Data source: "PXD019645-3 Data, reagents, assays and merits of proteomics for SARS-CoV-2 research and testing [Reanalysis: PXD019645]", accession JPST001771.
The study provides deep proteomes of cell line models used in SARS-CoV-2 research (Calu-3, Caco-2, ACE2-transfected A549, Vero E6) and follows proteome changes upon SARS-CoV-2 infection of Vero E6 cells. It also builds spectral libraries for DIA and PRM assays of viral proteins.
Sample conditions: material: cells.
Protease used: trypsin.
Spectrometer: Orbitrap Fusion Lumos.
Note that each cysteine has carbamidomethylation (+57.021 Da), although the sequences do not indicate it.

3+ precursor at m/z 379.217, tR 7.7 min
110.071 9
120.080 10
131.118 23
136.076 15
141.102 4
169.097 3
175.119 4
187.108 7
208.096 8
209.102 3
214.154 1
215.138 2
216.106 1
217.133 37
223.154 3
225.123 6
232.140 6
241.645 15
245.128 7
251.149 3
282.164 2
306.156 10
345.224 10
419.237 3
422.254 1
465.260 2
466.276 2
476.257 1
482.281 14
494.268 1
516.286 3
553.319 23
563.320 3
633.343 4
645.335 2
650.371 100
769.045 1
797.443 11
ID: LQPFPAHIGR
Match probability: 99%
Chemical formula: C53H82N16O12
Explained intensity: 80%
Cleavages seen: 7 of 9
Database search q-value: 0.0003
Residues whose order the peaks leave open: L1-P3
Fragment ions: 110.07 imm H | 120.08 imm F | 141.10 internal PA-CO | 169.10 internal PA | 175.12 y1 | 209.10 internal AH | 214.15 a2 | 217.13 internal PF-CO | 223.15 internal HI-CO | 225.12 b2-NH3 | 232.14 y2 | 241.65 y4++ | 245.13 internal PF | 251.15 internal HI | 306.16 internal PAH | 345.22 y3 | 419.24 internal PAHI | 465.26 y4-NH3 | 476.26 internal PAHIG | 482.28 y4 | 553.32 y5 | 633.34 y6-NH3 | 650.37 y6 | 797.44 y7